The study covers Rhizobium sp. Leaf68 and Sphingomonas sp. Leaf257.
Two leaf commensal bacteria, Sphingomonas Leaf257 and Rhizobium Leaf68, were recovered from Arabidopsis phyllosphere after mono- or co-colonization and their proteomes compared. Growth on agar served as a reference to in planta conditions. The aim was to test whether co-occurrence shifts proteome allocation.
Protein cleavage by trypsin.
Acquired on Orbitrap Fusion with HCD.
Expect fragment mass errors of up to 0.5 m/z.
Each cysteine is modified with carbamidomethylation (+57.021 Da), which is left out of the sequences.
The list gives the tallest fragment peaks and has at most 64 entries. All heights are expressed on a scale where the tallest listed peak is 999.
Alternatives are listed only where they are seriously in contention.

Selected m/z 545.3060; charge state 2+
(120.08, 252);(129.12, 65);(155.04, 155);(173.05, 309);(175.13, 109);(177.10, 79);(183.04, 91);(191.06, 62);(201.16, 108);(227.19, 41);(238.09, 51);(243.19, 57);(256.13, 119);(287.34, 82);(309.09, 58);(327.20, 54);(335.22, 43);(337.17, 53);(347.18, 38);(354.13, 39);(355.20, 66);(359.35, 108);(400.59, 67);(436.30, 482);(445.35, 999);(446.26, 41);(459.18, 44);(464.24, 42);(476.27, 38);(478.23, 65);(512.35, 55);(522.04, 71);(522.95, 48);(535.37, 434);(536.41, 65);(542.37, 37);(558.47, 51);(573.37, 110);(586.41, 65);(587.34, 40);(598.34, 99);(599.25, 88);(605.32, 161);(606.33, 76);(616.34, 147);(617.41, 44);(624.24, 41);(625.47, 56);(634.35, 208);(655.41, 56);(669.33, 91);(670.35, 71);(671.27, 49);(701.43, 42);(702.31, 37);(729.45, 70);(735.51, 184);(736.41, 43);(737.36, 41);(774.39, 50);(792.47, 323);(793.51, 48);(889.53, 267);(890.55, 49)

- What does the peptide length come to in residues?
  Number of residues: 11.

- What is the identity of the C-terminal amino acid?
  That is arginine (R).

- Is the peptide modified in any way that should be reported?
  No modifications to list.

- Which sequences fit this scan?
  SIPGTVGGFVR 0.99

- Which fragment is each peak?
  - 120.08: immonium F
- 173.05: a2
- 175.13: y1
- 183.04: b2-H2O
- 201.16: b2
- 256.13: y2-H2O
- 327.20: a4
- 337.17: b4-H2O
- 355.20: b4
- 359.35: y7-H2O++
- 436.30: y9-H2O++
- 445.35: y9++
- 478.23: y4
- 535.37: y5
- 616.34: y6-H2O
- 634.35: y6
- 669.33: b8
- 735.51: y7
- 736.41: y7 iso1
- 774.39: y8-H2O
- 792.47: y8
- 793.51: y8 iso1
- 889.53: y9
- 890.55: y9 iso1

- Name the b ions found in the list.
  b2, b4 and b8.

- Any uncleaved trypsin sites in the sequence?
  Count: 0.